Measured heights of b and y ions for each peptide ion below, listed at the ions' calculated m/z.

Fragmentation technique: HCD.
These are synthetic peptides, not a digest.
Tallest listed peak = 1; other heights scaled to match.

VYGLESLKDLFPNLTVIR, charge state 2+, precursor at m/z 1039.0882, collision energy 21
175.119	0.22 <y1>
263.139	0.04 <b2>
288.203	0.09 <y2>
320.160	0.06 <b3>
387.271	0.07 <y3>
488.319	0.08 <y4>
562.287	0.13 <b5>
649.319	0.04 <b6>
715.446	0.03 <y6>
758.448	0.08 <y13^2>
762.403	0.25 <b7>
812.499	1.00 <y7>
822.970	0.09 <y14^2>
879.512	0.05 <y15^2>
890.498	0.18 <b8>
908.022	0.24 <y16^2>
959.567	0.52 <y8>
989.554	0.09 <y17^2>
1005.525	0.33 <b9>
1072.651	0.29 <y9>
1118.609	0.35 <b10>
1187.678	0.45 <y10>
1265.678	0.46 <b11>
1315.773	0.31 <y11>
1428.857	0.07 <y12>
1515.889	0.10 <y13>
1644.932	0.05 <y14>
1903.057	0.06 <b17>

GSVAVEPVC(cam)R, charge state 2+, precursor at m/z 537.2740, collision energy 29
145.061	0.03 <b2>
175.119	0.06 <y1>
244.129	0.32 <b3>
315.166	0.37 <b4>
335.150	0.04 <y2>
380.195	0.02 <y6^2>
414.235	0.07 <b5>
415.713	0.01 <y7^2>
434.218	0.01 <y3>
531.271	1.00 <y4>
543.277	0.02 <b6>
660.313	0.92 <y5>
759.382	0.80 <y6>
830.419	0.69 <y7>
929.487	0.03 <y8>

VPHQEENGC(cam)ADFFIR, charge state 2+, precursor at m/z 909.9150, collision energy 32
175.119	0.20 <y1>
197.128	0.07 <b2>
288.203	0.05 <y2>
334.187	0.25 <b3>
435.271	0.09 <y3>
462.246	0.07 <b4>
582.340	0.52 <y4>
591.289	0.04 <b5>
697.367	0.07 <y5>
720.331	0.03 <b6>
743.325	0.03 <y12^2>
768.404	0.08 <y6>
811.854	1.00 <y13^2>
834.374	0.02 <b7>
860.381	0.36 <y14^2>
928.435	0.06 <y7>
985.456	0.17 <y8>
1051.426	0.01 <b9>
1099.499	0.17 <y9>
1228.542	0.21 <y10>
1237.490	0.03 <b11>
1357.584	0.38 <y11>
1485.643	0.28 <y12>
1622.702	0.14 <y13>

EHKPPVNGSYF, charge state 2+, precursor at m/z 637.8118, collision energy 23
166.086	0.21 <y1>
267.109	0.56 <b2>
329.150	0.35 <y2>
395.204	0.47 <b3>
473.741	0.14 <b9^2>
555.272	0.77 <b10^2>
573.291	0.42 <y10^2>
688.378	0.09 <b6>
802.421	0.09 <b7>
880.420	1.00 <y8>
946.474	0.19 <b9>
1008.515	0.44 <y9>

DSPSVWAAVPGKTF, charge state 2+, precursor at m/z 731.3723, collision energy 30
267.134	0.04 <y2>
387.151	0.03 <b4>
395.229	0.05 <y3>
452.250	0.03 <y4>
486.219	0.05 <b5>
549.303	1.00 <y5>
630.343	0.07 <y12^2>
648.372	0.13 <y6>
672.299	0.04 <b6>
719.409	0.05 <y7>
743.336	0.06 <b7>
790.446	0.09 <y8>
814.373	0.10 <b8>
913.441	0.07 <b9>
976.525	0.20 <y9>
1162.625	0.03 <y11>

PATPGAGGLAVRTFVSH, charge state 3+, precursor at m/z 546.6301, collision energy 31
156.077	0.64 <y1>
169.097	0.60 <b2>
243.109	0.23 <y2>
270.145	0.46 <b3>
342.177	0.03 <y3>
543.806	0.02 <y10^2>
572.317	0.08 <y11^2>
607.836	0.09 <y12^2>
636.346	0.20 <y13^2>
648.857	0.04 <b14^2>
684.873	1.00 <y14^2>
735.397	0.20 <y15^2>
741.907	0.02 <b16^2>
746.394	0.03 <y6>
770.915	0.05 <y16^2>
845.463	0.02 <y7>
916.500	0.05 <y8>
1029.584	0.03 <y9>
1086.605	0.01 <y10>
1143.627	0.03 <y11>
1214.664	0.06 <y12>
1271.686	0.02 <y13>

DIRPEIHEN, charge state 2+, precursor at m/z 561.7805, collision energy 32
133.061	0.20 <y1>
229.118	0.04 <b2>
262.103	0.06 <y2>
385.219	0.09 <b3>
399.162	0.20 <y3>
431.233	0.62 <b7^2>
495.754	0.63 <b8^2>
504.267	0.42 <y8^2>
512.246	0.05 <y4>
611.315	0.51 <b5>
724.399	1.00 <b6>
738.342	0.09 <y6>
861.458	0.34 <b7>

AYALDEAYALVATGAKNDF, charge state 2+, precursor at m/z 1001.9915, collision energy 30
166.086	0.03 <y1>
235.108	0.84 <b2>
281.113	0.03 <y2>
306.145	1.00 <b3>
395.156	0.05 <y3>
419.229	0.13 <b4>
523.251	0.34 <y4>
534.256	0.11 <b5>
594.288	0.12 <y5>
651.310	0.33 <y6>
663.298	0.25 <b6>
734.336	0.31 <b7>
752.357	0.43 <y7>
823.394	0.60 <y8>
897.399	0.13 <b8>
919.452	0.04 <b18^2>
922.463	0.37 <y9>
968.436	0.14 <b9>
1035.547	0.23 <y10>
1081.520	0.07 <b10>
1106.584	0.26 <y11>
1251.626	0.04 <b12>
1269.647	0.24 <y12>
1340.684	0.14 <y13>
1469.727	0.07 <y14>
1584.754	0.08 <y15>
1697.838	0.05 <y16>

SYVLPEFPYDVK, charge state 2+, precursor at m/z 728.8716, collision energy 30
147.113	0.02 <y1>
246.181	0.07 <y2>
251.103	0.80 <b2>
350.171	0.64 <b3>
361.208	0.02 <y3>
463.255	0.03 <b4>
497.748	0.19 <y8^2>
554.290	0.03 <y9^2>
621.324	0.30 <y5>
768.393	0.17 <y6>
897.435	0.06 <y7>
994.488	1.00 <y8>
1107.572	0.17 <y9>
1206.641	0.07 <y10>

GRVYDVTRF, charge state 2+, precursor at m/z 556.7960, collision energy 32
166.086	0.09 <y1>
214.130	0.13 <b2>
313.198	0.03 <b3>
322.187	0.03 <y2>
396.206	0.03 <b7^2>
423.235	0.06 <y3>
474.257	0.31 <b8^2>
476.262	0.04 <b4>
522.303	0.77 <y4>
528.285	0.02 <y8^2>
591.289	1.00 <b5>
637.330	0.21 <y5>
690.357	0.23 <b6>
791.405	0.14 <b7>
800.394	0.32 <y6>
899.462	0.31 <y7>

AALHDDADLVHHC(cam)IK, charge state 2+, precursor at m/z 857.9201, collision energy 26
393.224	0.24 <b4>
420.228	0.20 <y3>
508.251	0.17 <b5>
557.286	0.27 <y4>
623.278	0.14 <b6>
648.310	0.06 <b12^2>
661.812	0.05 <y11^2>
694.345	0.35 <y5>
728.325	0.25 <b13^2>
730.341	1.00 <y12^2>
784.867	0.42 <b14^2>
786.883	0.41 <y13^2>
793.414	0.12 <y6>
809.342	0.22 <b8>
822.402	0.06 <y14^2>
906.498	0.21 <y7>
922.427	0.14 <b9>
1021.495	0.36 <b10>
1092.562	0.21 <y9>
1158.554	0.19 <b11>
1207.589	0.24 <y10>
1295.613	0.09 <b12>
1322.616	0.34 <y11>
1459.675	0.04 <y12>

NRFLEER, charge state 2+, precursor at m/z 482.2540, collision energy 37
175.119	1.00 <y1>
271.151	0.22 <b2>
304.162	0.40 <y2>
418.220	0.13 <b3>
425.233	0.05 <y6^2>
433.204	0.24 <y3>
531.304	0.22 <b4>
546.288	0.36 <y4>
660.346	0.44 <b5>
693.357	0.58 <y5>
789.389	0.24 <b6>